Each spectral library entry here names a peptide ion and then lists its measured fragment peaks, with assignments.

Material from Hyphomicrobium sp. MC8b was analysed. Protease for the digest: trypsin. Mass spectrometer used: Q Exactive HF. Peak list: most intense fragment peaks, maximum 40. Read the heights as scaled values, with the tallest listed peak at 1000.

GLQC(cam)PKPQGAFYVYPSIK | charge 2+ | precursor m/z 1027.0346
    143.118,208 (a2)
    146.092,101
    147.112,133 (y1)
    167.081,135 (int(PS-H2O))
    171.112,170 (b2)
    185.092,185 (int(PS))
    226.118,104 (int(PQ))
    226.155,775 (int(PK))
    260.197,228 (y2)
    280.165,207 (int(PSI-H2O))
    289.097,109 (int(QC(cam)))
    298.176,112 (int(PSI))
    299.171,329 (b3)
    316.195,81
    330.143,82
    347.229,143 (y3)
    354.177,95 (int(PQGA))
    386.186,172 (int(C(cam)PK))
    426.269,131 (y4-H2O)
    444.282,1000 (y4)
    459.199,132 (b4)
    501.244,81 (int(PQGAF))
    579.324,90 (int(PKPQGA))
    607.345,318 (y5)
    664.302,115
    726.393,86
    763.379,163
    889.457,122
    926.442,153
    988.528,162
    1037.518,135 (b10)
    1144.603,81 (y10)
    1151.597,189
    1152.586,131
    1184.586,248 (b11)
    1347.641,131 (b12)
    1369.717,398 (y12)
    1446.732,167
    1594.861,174 (y14)
    1609.782,194 (b14)
Posterior probability: 99%

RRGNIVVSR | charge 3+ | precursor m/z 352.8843
    84.081,164
    86.097,1000 (immonium L/I)
    112.087,251 (immonium R-NH3)
    115.087,99
    116.071,141
    129.103,212
    157.109,132 (b2++)
    158.092,212 (y1-NH3)
    171.149,94
    171.622,107
    175.119,669 (y1)
    213.925,84
    220.130,91
    228.643,202
    242.640,184 (b4++)
    245.124,246 (y2-NH3)
    247.148,102
    254.161,147
    262.151,290 (y2)
    268.159,85
    276.671,106
    285.185,469
    298.692,82
    299.183,175 (b5++)
    334.719,279
    343.209,96 (y3-H2O)
    347.214,74
    348.717,352 (b6++)
    361.220,792 (y3)
    384.254,84
    425.225,139
    439.253,110
    442.263,99 (y8-NH3++)
    450.771,90 (y8++)
    460.288,474 (y4)
    467.248,716 (b4-NH3)
    552.337,285
    580.332,244 (b5-NH3)
    679.392,73
    744.432,77 (y7)
Posterior probability: 99%

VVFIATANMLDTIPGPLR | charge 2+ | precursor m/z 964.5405
    136.076,52
    147.113,40
    171.149,177 (a2)
    175.119,124 (y1)
    199.144,366 (b2)
    233.165,152 (int(FI-CO))
    247.145,65 (int(VF))
    261.159,106 (int(FI))
    270.181,56
    301.191,108
    332.198,62 (int(FIA))
    337.225,37
    346.212,315 (b3)
    360.229,49 (int(VFI))
    431.261,45
    442.277,50 (y4)
    459.297,56 (b4)
    500.287,42
    522.304,173 (y5-NH3)
    539.330,1000 (y5)
    613.370,55 (b6-H2O)
    652.415,99 (y6)
    753.465,326 (y7)
    868.492,189 (y8)
    947.501,45 (b9)
    981.573,202 (y9)
    1112.613,130 (y10)
    1209.625,55 (y11-NH3)
    1226.657,319 (y11)
    1228.642,43
    1234.604,42
    1297.693,223 (y12)
    1381.711,42 (y13-NH3)
    1398.740,379 (y13)
    1400.723,72
    1451.778,54 (y14-H2O)
    1452.789,78 (y14-H2O isotope)
    1469.781,313 (y14)
    1582.858,50 (y15)
    1583.839,50
Posterior probability: 99%

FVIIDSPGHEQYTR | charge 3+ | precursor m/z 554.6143
    120.081,1000 (immonium F)
    127.087,23
    129.102,124
    136.075,67 (immonium Y)
    141.102,27
    147.112,24
    158.092,29 (y1-NH3)
    169.097,93
    175.119,146 (y1)
    185.165,99 (int(VI-CO))
    199.180,236 (int(II-CO))
    201.123,29 (int(ID-CO))
    213.160,31 (int(VI))
    213.406,34
    219.149,682 (a2)
    219.173,27
    227.175,78 (int(II))
    229.118,68 (int(ID))
    247.143,212 (b2)
    292.138,30 (int(PGH))
    342.201,29 (int(IID))
    417.197,202 (y6++)
    439.229,58 (y3)
    445.708,95 (y7++)
    494.236,310 (y8++)
    528.742,26 (y9-H2O++)
    537.751,88 (y9++)
    549.273,34 (y4-H2O)
    567.287,117 (y4)
    586.262,60 (y10-H2O++)
    595.267,25 (y10++)
    696.329,228 (y5)
    733.385,30
    830.443,67
    833.395,107 (y6)
    890.413,231 (y7)
    970.438,25 (y8-NH3)
    987.464,303 (y8)
    1074.498,178 (y9)
    1189.525,151 (y10)
Posterior probability: 99%

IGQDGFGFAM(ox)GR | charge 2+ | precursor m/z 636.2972
    101.071,667 (immonium Q)
    110.072,637
    120.081,954 (immonium F)
    129.066,162
    129.102,637
    136.076,507
    147.113,113
    155.081,117
    159.091,226
    171.112,136 (b2)
    175.119,729 (y1)
    186.087,189
    213.086,133
    215.137,184
    227.066,118
    232.140,224 (y2)
    244.092,127
    284.087,161
    296.122,141
    301.115,178 (int(GQD))
    386.213,146 (y4-CH4SO)
    450.210,149 (y4)
    533.285,122 (y5-CH4SO)
    590.300,1000 (y6-CH4SO)
    654.301,585 (y6)
    737.372,192 (y7-CH4SO)
    794.396,859 (y8-CH4SO)
    858.381,323 (y8)
    909.420,735 (y9-CH4SO)
    973.425,185 (y9)
    1094.504,376 (y11-CH4SO)
Posterior probability: 99%